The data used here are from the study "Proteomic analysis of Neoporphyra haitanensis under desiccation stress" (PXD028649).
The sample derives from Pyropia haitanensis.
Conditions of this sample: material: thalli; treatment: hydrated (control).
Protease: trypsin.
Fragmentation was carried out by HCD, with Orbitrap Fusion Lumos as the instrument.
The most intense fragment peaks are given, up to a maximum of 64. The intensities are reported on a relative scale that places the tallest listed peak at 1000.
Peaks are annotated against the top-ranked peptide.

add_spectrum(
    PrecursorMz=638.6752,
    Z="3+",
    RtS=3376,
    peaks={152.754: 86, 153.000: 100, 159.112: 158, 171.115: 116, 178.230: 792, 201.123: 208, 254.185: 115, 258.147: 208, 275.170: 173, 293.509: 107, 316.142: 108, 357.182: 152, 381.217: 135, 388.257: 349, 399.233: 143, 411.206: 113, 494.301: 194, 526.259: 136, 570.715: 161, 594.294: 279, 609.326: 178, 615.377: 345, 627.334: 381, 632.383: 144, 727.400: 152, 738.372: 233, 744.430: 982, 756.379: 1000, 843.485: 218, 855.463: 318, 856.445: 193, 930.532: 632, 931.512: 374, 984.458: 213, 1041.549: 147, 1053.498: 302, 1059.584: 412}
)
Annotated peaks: y2 275.170, y3 388.257, y5 615.377, y6 744.430, y7 843.485, y8 930.532, y9 1059.584, b6 627.334, b7 756.379, b8 855.463, y2-NH3 258.147, y6-NH3 727.400, y9-H2O 1041.549, b4-H2O 381.217, b5-H2O 494.301, b6-H2O 609.326, b7-H2O 738.372, b10-H2O 1053.498, a2 171.115, int. IS 201.123
Rank 1: TPISIDEVESVENILQK
ID confidence: very high, 98%
Other possibilities: none close
Mods: none
Monoisotopic mass: 1912.9993 Da
Precursor error: +2.3 ppm
Share of listed intensity explained: 66%
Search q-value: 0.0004
Order taken from the database: T1-D6, N13-I14, Q16-K17